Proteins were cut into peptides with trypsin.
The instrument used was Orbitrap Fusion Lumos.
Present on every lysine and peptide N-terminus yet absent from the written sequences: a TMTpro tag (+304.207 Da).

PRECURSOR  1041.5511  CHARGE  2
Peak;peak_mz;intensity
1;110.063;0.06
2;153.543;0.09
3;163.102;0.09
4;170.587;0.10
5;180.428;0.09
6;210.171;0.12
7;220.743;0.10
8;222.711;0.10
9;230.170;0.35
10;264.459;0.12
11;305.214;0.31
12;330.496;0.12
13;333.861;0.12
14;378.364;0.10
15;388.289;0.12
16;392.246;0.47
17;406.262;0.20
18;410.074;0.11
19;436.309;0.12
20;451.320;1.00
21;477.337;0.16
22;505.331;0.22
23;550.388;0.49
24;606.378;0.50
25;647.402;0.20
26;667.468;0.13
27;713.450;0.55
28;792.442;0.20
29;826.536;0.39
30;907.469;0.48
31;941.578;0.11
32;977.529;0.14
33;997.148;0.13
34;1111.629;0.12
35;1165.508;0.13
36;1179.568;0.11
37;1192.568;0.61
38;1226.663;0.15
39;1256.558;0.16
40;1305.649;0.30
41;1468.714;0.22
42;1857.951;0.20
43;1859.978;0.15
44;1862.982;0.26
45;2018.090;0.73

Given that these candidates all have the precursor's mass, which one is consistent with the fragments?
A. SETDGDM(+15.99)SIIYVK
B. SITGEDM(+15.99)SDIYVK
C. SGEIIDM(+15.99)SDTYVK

Answer: B

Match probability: 99%
Ions assigned: 451.320 is y1 | 550.388 is y2 | 713.450 is y3 | 826.536 is y4 | 392.246 is b1 | 505.331 is b2 | 606.378 is b3 | 792.442 is b5 | 907.469 is b6 | 1256.558 is b9 | 1111.629 is y7-CH4SO | 1226.663 is y8-CH4SO | 1192.568 is b9-CH4SO | 1305.649 is b10-CH4SO | 1468.714 is b11-CH4SO | 477.337 is a2 | 305.214 is whole tag